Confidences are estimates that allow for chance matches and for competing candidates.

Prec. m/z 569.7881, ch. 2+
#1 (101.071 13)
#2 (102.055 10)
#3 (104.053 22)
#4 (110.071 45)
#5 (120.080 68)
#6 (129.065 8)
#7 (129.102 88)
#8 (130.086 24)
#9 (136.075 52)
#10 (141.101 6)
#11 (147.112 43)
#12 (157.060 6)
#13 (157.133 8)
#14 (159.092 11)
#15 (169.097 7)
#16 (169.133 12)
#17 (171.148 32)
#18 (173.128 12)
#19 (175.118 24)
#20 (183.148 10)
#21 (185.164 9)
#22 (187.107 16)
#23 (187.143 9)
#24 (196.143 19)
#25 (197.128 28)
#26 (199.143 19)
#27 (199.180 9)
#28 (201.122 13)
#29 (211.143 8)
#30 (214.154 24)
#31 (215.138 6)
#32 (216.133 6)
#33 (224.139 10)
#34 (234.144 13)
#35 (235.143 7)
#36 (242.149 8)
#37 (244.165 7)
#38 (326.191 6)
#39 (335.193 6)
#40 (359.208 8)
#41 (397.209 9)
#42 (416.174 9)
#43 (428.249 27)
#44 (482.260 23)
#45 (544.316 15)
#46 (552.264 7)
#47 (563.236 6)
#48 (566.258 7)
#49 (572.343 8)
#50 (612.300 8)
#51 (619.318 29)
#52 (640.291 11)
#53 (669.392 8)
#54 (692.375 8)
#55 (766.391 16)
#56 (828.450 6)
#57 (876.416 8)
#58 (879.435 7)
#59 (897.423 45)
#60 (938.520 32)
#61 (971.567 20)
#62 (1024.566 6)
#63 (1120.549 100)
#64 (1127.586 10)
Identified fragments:
147.112,y(1)
234.144,y(2)
335.193,y(3)
482.260,y(4)
619.318,y(5)
766.391,y(6)
897.423,y(7)
242.149,b(2)
129.102,y(1)-H2O
130.086,y(1)-NH3
216.133,y(2)-H2O
224.139,b(2)-H2O
640.291,b(5)-NH3
101.071,a(1)
214.154,a(2)
416.174,internal MFH
104.053,Imm-M
110.071,Imm-H
120.080,Imm-F
Match: QLMFHFTSK
Posterior probability: 99%
Chemical formula: C53H79N13O13S
Precursor mass error: -2.2 ppm
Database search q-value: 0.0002
Protein match: Cytochrome c oxidase subunit 3 (MT-CO3, P00414)
Observed mass: 1137.562 Da
Residues the ladder does not order: Q1-L2

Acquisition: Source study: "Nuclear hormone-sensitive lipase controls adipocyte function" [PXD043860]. Sample from Homo sapiens. S-trap trypsin digestion overnight; nanoLC-MS/MS on UltiMate 3000 with C18 column, 60 min gradient; Q Exactive Plus data-dependent acquisition, top 10 HCD, Orbitrap MS1 70000 and MS2 17500 resolution. The protease used was trypsin. These are deconvoluted peaks, so an ion of higher charge, the precursor included, can appear at its 1+ m/z.